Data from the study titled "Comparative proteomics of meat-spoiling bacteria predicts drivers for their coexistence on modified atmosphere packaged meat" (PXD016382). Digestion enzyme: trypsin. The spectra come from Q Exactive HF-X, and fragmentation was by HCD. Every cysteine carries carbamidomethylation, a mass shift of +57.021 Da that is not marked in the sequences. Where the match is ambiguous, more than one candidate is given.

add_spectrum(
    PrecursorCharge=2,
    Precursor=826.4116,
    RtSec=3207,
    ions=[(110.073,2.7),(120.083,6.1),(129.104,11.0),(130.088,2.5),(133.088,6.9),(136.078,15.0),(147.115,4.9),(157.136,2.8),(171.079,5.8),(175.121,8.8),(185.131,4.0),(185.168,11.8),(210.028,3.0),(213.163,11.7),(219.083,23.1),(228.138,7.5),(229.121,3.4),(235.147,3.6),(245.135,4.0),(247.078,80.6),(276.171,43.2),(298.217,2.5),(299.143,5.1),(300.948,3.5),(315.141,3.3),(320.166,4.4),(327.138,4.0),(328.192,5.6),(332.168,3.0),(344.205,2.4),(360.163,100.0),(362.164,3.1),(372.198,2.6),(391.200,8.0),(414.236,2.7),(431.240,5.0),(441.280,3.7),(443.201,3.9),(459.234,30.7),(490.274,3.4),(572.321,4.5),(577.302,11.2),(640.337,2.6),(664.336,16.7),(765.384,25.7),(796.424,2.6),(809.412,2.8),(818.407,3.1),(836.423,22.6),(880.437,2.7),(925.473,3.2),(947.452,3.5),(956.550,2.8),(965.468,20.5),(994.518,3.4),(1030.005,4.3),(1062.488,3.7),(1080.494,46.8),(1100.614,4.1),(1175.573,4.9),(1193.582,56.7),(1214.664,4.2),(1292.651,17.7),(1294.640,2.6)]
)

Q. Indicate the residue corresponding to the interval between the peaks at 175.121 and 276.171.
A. Subtraction gives 101.050, which matches the residue mass of threonine (T) (101.048).

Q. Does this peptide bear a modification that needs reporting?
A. Modifications to report: none.

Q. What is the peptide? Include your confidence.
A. {"DMLVLDEATSSVDTR": "99%"}

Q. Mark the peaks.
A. y1 (175.121), LV-28 internal (185.168), LV internal (213.163), a2 (219.083), LD internal (229.121), ML internal (245.135), b2 (247.078), y2 (276.171), VLD internal (328.192), a3 (332.168), MLV internal (344.205), b3 (360.163), y3 (391.200), a4 (431.240), LVLD internal (441.280), b4 (459.234), y4 (490.274), b5 (572.321), y5 (577.302), y6 (664.336), y7 (765.384), y8-18 (818.407), y8 (836.423), y9-18 (947.452), y9 (965.468), y10-18 (1062.488), y10 (1080.494), y11-18 (1175.573), y11 (1193.582), y12 (1292.651)